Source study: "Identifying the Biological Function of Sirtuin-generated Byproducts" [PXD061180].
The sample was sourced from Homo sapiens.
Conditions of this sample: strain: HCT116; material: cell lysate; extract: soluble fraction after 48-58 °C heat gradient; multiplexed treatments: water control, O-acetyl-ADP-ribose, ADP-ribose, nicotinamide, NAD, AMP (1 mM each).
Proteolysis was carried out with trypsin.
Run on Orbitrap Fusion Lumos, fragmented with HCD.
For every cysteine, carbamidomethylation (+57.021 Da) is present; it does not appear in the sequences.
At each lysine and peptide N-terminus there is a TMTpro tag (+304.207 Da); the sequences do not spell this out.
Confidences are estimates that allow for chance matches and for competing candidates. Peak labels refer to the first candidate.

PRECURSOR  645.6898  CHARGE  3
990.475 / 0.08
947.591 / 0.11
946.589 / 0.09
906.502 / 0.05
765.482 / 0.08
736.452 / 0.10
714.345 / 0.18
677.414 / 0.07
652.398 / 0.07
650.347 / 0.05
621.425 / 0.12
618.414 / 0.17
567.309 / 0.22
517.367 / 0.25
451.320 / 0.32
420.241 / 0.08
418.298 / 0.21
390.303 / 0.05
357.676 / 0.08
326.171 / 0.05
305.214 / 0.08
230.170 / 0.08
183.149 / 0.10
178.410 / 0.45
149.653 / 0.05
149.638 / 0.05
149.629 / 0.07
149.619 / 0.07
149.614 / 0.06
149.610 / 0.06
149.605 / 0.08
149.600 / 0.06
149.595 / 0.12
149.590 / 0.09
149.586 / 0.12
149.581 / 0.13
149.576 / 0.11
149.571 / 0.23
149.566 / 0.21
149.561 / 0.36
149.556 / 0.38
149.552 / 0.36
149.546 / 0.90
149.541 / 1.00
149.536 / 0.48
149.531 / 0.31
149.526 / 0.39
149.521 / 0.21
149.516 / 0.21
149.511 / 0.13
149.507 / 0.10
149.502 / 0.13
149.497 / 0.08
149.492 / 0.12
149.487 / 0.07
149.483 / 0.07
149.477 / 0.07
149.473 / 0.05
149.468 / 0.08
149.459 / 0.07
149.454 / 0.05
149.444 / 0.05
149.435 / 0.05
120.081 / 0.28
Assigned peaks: 451.320 (y1+), 621.425 (y3+), 736.452 (y4+), 946.589 (y6+), 420.241 (b1+), 567.309 (b2+), 714.345 (b3+), 650.347 (b3-CH4SO+), 120.081 (imm(F)), 305.214 (tag ion)
Leading candidate: DFM[Oxidation]FQPLDGLK
ID confidence: fairly confident, 90%
Modifications: oxidation on M3
Chemical formula: C77[13C]14H141N15[15N]4O24S
Calculated mass: 1934.0469 Da
Intensity explained: 14%
Source protein: Disks large-associated protein 5 (DLGAP5, Q15398)
Location: 311-321
Measured neutral mass: 1934.048 Da